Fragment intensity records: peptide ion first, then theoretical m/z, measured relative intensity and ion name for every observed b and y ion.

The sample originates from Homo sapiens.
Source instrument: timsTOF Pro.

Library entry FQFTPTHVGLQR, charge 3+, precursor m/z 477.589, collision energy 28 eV
```text
355.209|82 y_6++;
423.203|75 b_3;
430.208|61 b_7++;
454.259|76 y_8++;
473.283|62 y_4;
504.783|95 y_9++;
572.352|65 y_5;
642.346|46 y_11++;
709.410|63 y_6;
722.351|80 b_6;
810.458|100 y_7;
907.511|83 y_8;
1008.559|37 y_9
```

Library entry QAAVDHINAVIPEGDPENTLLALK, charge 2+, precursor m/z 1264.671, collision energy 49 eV
```text
735.378|48 b_7;
849.421|69 b_8;
998.588|100 y_9;
1132.611|39 b_11;
1358.706|65 b_13;
1396.732|34 y_13
```

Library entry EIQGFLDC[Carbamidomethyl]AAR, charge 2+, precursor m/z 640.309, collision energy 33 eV
```text
371.193|82 b_3;
477.224|85 y_4;
575.282|60 b_5;
592.251|87 y_5;
688.366|88 b_6;
705.335|100 y_6;
852.403|30 y_7;
909.425|39 y_8;
1037.483|60 y_9
```

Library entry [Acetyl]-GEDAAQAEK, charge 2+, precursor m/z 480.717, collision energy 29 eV
```text
229.082|72 b_2;
276.155|57 y_2;
344.109|100 b_3;
347.193|35 y_3;
415.146|12 b_4;
475.251|46 y_4;
546.288|93 y_5;
617.325|48 y_6;
732.352|42 y_7
```

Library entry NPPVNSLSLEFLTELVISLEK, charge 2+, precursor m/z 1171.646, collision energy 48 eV
```text
408.224|61 b_4;
476.271|45 y_4;
522.267|56 b_5;
589.356|72 y_5;
609.299|47 b_6;
688.424|28 y_6;
722.383|82 b_7;
801.508|40 y_7;
809.415|31 b_8;
922.499|41 b_9;
930.551|23 y_8;
1051.542|100 b_10;
1198.610|39 b_11;
1291.751|50 y_11;
1420.793|52 y_12;
1620.909|24 y_14;
1654.869|32 b_15
```

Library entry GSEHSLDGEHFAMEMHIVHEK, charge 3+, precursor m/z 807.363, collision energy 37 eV
```text
413.214|100 y_3;
447.237|87 y_7++;
498.194|19 b_5;
512.283|63 y_4;
525.218|36 b_10++;
598.752|44 b_11++;
611.278|24 b_6;
625.367|62 y_5;
634.271|50 b_12++;
762.426|48 y_6;
764.312|50 b_14++;
847.893|32 y_14++;
898.362|67 b_16++;
912.369|7 b_9;
954.904|52 b_17++;
961.948|69 y_16++;
1004.438|49 b_18++;
1005.464|32 y_17++;
1049.428|35 b_10;
1153.549|28 y_9;
1196.497|28 b_11;
1224.586|25 y_10
```

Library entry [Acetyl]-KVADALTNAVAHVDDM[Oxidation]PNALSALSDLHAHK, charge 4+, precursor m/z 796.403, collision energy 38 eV
```text
284.172|50 y_2;
355.209|57 y_3;
404.209|51 y_7++;
492.268|44 y_4;
496.270|80 y_9++;
596.328|15 y_11++;
605.352|29 y_5;
720.379|28 y_6;
724.381|52 b_14++;
737.394|53 y_14++;
781.894|57 b_15++;
807.411|100 y_7;
855.412|74 b_16++;
903.938|45 b_17++;
920.495|7 y_8;
960.960|33 b_18++;
991.532|58 y_9;
996.478|34 b_19++;
1053.020|47 b_20++;
1078.564|59 y_10;
1191.648|6 y_11
```